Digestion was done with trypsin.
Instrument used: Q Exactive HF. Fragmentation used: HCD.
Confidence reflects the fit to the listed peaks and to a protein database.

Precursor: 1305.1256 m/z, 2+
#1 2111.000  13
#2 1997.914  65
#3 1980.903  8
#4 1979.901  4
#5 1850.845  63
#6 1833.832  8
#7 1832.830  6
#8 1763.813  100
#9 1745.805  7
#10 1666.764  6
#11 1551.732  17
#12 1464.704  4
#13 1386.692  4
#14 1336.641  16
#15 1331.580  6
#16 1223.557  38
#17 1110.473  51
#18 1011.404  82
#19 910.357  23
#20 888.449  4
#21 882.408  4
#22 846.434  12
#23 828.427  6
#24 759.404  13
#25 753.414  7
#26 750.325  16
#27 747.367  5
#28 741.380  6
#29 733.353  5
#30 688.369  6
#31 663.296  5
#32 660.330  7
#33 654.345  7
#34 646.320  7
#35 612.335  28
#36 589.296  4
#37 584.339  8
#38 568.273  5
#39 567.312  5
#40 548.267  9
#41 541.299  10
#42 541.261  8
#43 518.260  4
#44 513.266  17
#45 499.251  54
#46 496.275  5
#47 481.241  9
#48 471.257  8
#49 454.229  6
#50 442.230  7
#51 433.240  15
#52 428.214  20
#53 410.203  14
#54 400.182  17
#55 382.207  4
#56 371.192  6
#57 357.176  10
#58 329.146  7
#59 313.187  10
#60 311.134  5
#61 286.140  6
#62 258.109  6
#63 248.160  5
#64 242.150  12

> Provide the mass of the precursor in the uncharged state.
Using (m/z − 1.00728) × 2, the mass is 2608.237 Da.

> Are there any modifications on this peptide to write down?
Yes, report carbamidomethylation on C18.

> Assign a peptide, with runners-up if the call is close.
AAVADAIFSPDSQIIVTC(cam)SDDGQTK (near certain, 99%)

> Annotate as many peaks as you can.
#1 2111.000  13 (y19)
#2 1997.914  65 (y18)
#3 1980.903  8 (y18-H2O M+1)
#4 1979.901  4 (y18-H2O)
#5 1850.845  63 (y17)
#6 1833.832  8 (y17-NH3)
#7 1832.830  6 (y17-H2O)
#8 1763.813  100 (y16)
#9 1745.805  7 (y16-H2O)
#10 1666.764  6 (y15)
#11 1551.732  17 (y14)
#12 1464.704  4 (y13)
#13 1386.692  4 (b14)
#14 1336.641  16 (y12)
#15 1331.580  6 (unknown)
#16 1223.557  38 (y11)
#17 1110.473  51 (y10)
#18 1011.404  82 (y9)
#19 910.357  23 (y8)
#20 888.449  4 (unknown)
#21 882.408  4 (y16^2+)
#22 846.434  12 (b9)
#23 828.427  6 (b9-H2O)
#24 759.404  13 (b8)
#25 753.414  7 (unknown)
#26 750.325  16 (y7)
#27 747.367  5 (unknown)
#28 741.380  6 (unknown)
#29 733.353  5 (unknown)
#30 688.369  6 (unknown)
#31 663.296  5 (y6)
#32 660.330  7 (unknown)
#33 654.345  7 (int(PDSQII))
#34 646.320  7 (unknown)
#35 612.335  28 (b7)
#36 589.296  4 (unknown)
#37 584.339  8 (a7)
#38 568.273  5 (unknown)
#39 567.312  5 (unknown)
#40 548.267  9 (y5)
#41 541.299  10 (unknown)
#42 541.261  8 (int(PDSQI))
#43 518.260  4 (unknown)
#44 513.266  17 (unknown)
#45 499.251  54 (b6)
#46 496.275  5 (unknown)
#47 481.241  9 (b6-H2O)
#48 471.257  8 (a6)
#49 454.229  6 (unknown)
#50 442.230  7 (unknown)
#51 433.240  15 (y4)
#52 428.214  20 (b5)
#53 410.203  14 (b5-H2O)
#54 400.182  17 (unknown)
#55 382.207  4 (unknown)
#56 371.192  6 (int(ADAI))
#57 357.176  10 (int(AVAD))
#58 329.146  7 (unknown)
#59 313.187  10 (b4)
#60 311.134  5 (unknown)
#61 286.140  6 (int(VAD))
#62 258.109  6 (int(ADA))
#63 248.160  5 (y2)
#64 242.150  12 (b3)